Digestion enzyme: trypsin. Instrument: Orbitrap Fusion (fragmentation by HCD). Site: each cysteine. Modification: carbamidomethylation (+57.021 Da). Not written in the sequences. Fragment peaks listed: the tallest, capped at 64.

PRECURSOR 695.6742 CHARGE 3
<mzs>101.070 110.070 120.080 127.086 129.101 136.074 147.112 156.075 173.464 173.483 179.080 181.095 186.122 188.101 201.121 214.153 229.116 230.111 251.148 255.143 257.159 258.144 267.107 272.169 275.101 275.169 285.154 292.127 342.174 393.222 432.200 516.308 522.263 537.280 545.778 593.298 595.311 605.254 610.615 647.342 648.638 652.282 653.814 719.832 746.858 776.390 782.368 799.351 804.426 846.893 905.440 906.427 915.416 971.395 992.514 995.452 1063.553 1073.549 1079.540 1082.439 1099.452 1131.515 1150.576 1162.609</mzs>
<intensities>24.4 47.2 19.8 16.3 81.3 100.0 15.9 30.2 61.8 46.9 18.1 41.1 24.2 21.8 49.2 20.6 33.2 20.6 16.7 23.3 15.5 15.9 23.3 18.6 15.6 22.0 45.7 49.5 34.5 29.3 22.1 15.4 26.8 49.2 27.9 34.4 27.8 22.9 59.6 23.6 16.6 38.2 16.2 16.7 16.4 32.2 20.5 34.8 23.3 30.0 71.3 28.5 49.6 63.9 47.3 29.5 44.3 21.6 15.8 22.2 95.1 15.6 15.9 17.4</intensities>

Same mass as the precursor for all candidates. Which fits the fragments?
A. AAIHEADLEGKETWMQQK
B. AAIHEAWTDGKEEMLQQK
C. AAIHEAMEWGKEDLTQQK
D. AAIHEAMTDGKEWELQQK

Candidate B. Match counts for b and y ions: 10 for A, 17 for B, 9 for C and 10 for D.

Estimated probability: 99%
Peak assignments: 101.07 -> immonium Q, 110.07 -> immonium H, 129.10 -> y1-H2O, 147.11 -> y1, 257.16 -> y2-H2O, 258.14 -> y2-NH3, 275.17 -> y2, 393.22 -> b4, 516.31 -> y4, 522.26 -> b5, 545.78 -> y9 2+, 593.30 -> b6, 610.62 -> y15 3+, 647.34 -> y5, 653.81 -> y11 2+, 719.83 -> b13 2+, 746.86 -> y12 2+, 776.39 -> y6, 782.37 -> y13 2+, 846.89 -> y14 2+, 905.44 -> y7, 906.43 -> y15-H2O 2+, 915.42 -> y15 2+, 995.45 -> b9